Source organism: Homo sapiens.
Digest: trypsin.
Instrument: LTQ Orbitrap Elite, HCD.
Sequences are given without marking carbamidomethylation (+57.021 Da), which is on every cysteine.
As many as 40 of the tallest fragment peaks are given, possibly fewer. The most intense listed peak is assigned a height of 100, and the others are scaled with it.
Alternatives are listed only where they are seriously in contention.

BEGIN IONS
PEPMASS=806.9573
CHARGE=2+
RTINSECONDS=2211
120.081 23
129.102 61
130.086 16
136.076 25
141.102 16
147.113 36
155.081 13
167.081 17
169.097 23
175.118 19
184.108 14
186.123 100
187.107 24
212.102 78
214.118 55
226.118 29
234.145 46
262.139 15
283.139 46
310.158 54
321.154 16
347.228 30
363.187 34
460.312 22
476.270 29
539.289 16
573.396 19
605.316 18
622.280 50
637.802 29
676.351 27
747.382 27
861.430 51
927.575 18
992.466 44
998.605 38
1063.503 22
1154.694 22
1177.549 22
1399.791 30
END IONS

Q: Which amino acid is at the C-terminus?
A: Lysine, i.e. K.

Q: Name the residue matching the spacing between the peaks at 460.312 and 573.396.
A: Gap of 113.084 observed, consistent with residue mass 113.084 for leucine or isoleucine (L/I).

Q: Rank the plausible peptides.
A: NVGSTGVAK(bio)IIISK [high, 90%]

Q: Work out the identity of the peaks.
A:
| m/z | ion |
|---|---|
| 129.10 | y1-H2O |
| 130.09 | y1-NH3 |
| 147.11 | y1 |
| 186.12 | a2 |
| 214.12 | b2 |
| 234.15 | y2 |
| 347.23 | y3 |
| 460.31 | y4 |
| 573.40 | y5 |
| 927.58 | y6 |
| 998.61 | y7 |
| 1154.69 | y9 |
| 1399.79 | y12 |

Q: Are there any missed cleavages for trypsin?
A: Missed cleavages: none.

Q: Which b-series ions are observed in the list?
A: b2.

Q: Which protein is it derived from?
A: Mediator of RNA polymerase II transcription subunit 1 (MED1, Q15648), residues 1383 to 1396.